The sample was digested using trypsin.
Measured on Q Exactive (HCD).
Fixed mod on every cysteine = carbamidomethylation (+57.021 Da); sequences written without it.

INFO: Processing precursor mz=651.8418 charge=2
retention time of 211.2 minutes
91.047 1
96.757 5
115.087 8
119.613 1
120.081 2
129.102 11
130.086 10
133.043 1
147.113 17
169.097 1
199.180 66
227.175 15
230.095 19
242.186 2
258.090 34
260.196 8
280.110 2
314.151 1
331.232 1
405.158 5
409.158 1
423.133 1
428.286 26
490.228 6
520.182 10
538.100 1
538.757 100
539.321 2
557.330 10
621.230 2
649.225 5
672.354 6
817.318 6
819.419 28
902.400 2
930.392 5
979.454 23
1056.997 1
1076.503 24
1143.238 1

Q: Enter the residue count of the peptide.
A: Residues: 11.

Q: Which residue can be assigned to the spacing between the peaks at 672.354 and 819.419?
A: The spacing of 147.065 matches phenylalanine (F), whose residue mass is 147.068.

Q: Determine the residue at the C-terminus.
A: Lysine [K].

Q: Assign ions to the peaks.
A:
  120.081 imm. F
  129.102 y1-18
  130.086 y1-17
  133.043 imm. C(cam)
  147.113 y1
  169.097 internal PA
  199.180 a2
  227.175 b2
  230.095 internal PC-28
  242.186 y2-18
  258.090 internal PC
  260.196 y2
  331.232 y3
  405.158 internal PCF
  423.133 internal CFD
  428.286 y4
  490.228 y8(2+)
  520.182 internal PCFD
  538.757 y9(2+)
  539.321 y5-18
  557.330 y5
  649.225 internal PCFDE
  672.354 y6
  819.419 y7
  979.454 y8
  1076.503 y9

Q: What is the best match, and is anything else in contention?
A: IIPCFDEPALK - 0.99